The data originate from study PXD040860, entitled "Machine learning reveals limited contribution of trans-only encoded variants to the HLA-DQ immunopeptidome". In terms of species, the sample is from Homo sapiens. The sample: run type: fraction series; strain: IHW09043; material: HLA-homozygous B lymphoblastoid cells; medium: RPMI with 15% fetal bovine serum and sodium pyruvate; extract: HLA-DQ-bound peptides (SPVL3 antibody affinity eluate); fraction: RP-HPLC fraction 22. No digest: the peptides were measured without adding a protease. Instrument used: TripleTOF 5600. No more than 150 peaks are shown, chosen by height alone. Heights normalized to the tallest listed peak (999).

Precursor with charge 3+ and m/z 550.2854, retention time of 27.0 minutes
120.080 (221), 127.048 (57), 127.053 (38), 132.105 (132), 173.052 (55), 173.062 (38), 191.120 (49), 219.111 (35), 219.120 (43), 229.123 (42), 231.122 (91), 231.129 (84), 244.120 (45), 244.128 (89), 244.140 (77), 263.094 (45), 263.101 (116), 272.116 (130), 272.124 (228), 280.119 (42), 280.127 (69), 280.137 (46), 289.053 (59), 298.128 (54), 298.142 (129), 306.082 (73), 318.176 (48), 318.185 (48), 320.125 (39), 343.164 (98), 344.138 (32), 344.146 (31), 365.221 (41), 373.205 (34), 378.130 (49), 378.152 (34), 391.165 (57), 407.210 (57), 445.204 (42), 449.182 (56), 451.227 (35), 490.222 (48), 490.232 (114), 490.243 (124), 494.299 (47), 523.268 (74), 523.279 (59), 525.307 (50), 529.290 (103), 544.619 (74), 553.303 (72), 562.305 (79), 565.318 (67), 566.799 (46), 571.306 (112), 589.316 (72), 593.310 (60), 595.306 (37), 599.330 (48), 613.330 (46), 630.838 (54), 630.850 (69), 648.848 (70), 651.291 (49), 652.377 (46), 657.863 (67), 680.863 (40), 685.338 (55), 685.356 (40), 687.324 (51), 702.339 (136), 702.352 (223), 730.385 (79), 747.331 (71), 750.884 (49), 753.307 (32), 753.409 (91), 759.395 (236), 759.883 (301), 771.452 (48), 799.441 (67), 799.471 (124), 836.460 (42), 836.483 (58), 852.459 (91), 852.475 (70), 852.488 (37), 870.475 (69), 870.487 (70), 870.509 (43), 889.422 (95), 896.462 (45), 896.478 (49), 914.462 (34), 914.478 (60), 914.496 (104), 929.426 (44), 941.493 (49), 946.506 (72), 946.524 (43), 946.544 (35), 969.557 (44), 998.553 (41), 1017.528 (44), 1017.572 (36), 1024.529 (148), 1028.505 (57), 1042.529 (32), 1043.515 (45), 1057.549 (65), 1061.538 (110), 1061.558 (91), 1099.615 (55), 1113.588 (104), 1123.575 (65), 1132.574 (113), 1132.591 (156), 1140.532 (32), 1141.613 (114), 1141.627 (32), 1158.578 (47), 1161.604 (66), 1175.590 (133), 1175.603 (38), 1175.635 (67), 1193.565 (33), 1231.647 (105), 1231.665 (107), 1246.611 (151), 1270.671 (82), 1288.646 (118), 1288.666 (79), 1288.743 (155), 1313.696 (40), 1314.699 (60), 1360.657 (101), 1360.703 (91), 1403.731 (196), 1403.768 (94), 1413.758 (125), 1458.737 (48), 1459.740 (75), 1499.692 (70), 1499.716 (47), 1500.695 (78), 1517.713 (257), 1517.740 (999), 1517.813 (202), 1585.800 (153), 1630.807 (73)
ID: GDVAFVKHSTVFDNL
P(correct): 99%
Competing matches: none in contention
Modified residues: none | Mass error: +5.3 ppm | Cleavages seen: 9 of 14 | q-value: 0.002 | Organism: Bos taurus | Stretches of unproven order: G1-V3, V6-S9
Annotated peaks: 1517.740 b14 | 272.124 b3 | 702.352 b13^2 | 120.080 F immonium | 1024.529 b10-18 | 132.105 y1 | 1141.613 b11 | 490.232 b5 | 571.306 b11^2 | 343.164 b4 | 1360.703 y12-17 | 244.128 a3 | 1270.671 b12-18 | 1288.666 b12 | 562.305 b11-18^2 | 730.385 y13-17^2 | 1500.695 b14-17 | 1459.740 y13-17 | 544.619 prec-17^3 | 1123.575 b11-18 | 941.493 b9 | 318.185 VAF internal | 1499.716 b14-18 | 1043.515 y9-17 | 836.460 b8-18 | 229.123 y2-17 | 680.863 y12-17^2 | 1042.529 b10 | 344.146 y3-17